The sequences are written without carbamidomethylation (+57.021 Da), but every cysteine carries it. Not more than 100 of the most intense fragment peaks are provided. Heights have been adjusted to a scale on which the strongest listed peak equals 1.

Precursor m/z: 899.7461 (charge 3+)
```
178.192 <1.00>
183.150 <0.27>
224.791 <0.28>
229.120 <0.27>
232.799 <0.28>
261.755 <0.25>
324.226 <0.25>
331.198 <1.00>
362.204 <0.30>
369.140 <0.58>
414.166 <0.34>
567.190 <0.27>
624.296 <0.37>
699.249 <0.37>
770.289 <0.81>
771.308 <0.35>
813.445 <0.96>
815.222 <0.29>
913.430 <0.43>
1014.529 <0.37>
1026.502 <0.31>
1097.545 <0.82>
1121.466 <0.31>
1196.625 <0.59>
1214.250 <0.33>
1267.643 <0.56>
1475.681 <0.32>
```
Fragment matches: y(3) +PSK (331.198), y(8) (813.445), y(15) (1475.681), b(4) (369.140), b(7) +SDQ (699.249), b(8) +A (770.289), internal PII (324.226)
Likeliest peptide: (-17.03)-QGAESDQAEPIICSSGAEAPANSLPSK
Posterior probability: 0.60
Alternatives: something else 0.40
Precursor neutral mass: 2696.216 Da
Likely also present: YQQLAVALDSSYVTNK (2+), giving y(3) (362.204), y(8) (913.430), y(9) (1026.502), y(10) (1097.545)

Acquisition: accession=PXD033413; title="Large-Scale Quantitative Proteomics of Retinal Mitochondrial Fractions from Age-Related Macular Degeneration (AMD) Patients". The sample is from Homo sapiens. Sample details: material: retinal pigment epithelium, organelle-enriched fraction; clinical group: early AMD (Minnesota Grading System stage 2). Protein cleavage by trypsin. Spectrometer: Orbitrap Fusion Lumos.